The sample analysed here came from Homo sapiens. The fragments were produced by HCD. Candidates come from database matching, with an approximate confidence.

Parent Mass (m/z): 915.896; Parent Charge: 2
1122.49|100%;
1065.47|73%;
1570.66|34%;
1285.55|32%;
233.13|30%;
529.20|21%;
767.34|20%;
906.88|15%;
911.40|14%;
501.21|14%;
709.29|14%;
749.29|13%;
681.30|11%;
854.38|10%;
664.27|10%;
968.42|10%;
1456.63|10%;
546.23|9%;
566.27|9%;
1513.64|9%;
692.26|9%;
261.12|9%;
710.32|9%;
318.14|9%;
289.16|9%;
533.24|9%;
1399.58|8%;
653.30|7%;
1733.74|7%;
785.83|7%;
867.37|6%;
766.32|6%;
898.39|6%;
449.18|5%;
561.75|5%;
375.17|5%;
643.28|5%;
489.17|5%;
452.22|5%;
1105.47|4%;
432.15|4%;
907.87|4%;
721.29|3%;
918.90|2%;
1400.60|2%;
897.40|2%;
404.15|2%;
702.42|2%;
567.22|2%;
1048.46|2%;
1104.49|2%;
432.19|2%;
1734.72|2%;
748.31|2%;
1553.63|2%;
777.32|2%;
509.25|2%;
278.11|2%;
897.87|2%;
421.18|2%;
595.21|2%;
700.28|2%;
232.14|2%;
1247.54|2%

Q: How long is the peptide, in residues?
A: Number of residues: 21.

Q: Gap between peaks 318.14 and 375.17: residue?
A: Observed difference: 57.03. Matching residue: glycine (G). Residue mass: 57.02.

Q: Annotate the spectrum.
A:
| m/z | ion |
|---|---|
| 232.14 | y2 |
| 233.13 | a2 |
| 261.12 | b2 |
| 278.11 | NY internal |
| 289.16 | y3 |
| 318.14 | b3 |
| 375.17 | b4 |
| 452.22 | y4 |
| 509.25 | y5 |
| 529.20 | b6-NH3 |
| 533.24 | y13 2+ |
| 546.23 | b6 |
| 561.75 | y14 2+ |
| 566.27 | y6 |
| 643.28 | y15 2+ |
| 653.30 | y7 |
| 681.30 | a7 |
| 692.26 | b7-NH3 |
| 709.29 | b7 |
| 710.32 | y8 |
| 748.31 | b8-H2O |
| 749.29 | b8-NH3 |
| 766.32 | b8 |
| 767.34 | y9 |
| 777.32 | y19-NH3 2+ |
| 785.83 | y19 2+ |
| 854.38 | y10 |
| 867.37 | y20 2+ |
| 906.88 | precursor-H2O 2+ |
| 911.40 | y11 |
| 968.42 | y12 |
| 1065.47 | y13 |
| 1104.49 | y14-H2O |
| 1105.47 | y14-NH3 |
| 1122.49 | y14 |
| 1285.55 | y15 |
| 1456.63 | y17 |
| 1513.64 | y18 |
| 1553.63 | y19-NH3 |
| 1570.66 | y19 |

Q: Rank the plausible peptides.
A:
1. PYGGGNYGPGGSGGSGGYGGR	0.99

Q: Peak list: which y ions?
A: y2, y3, y4, y5, y6, y7, y8, y9, y10, y11, y12, y13, y14, y15, y17, y18, y19 and y20.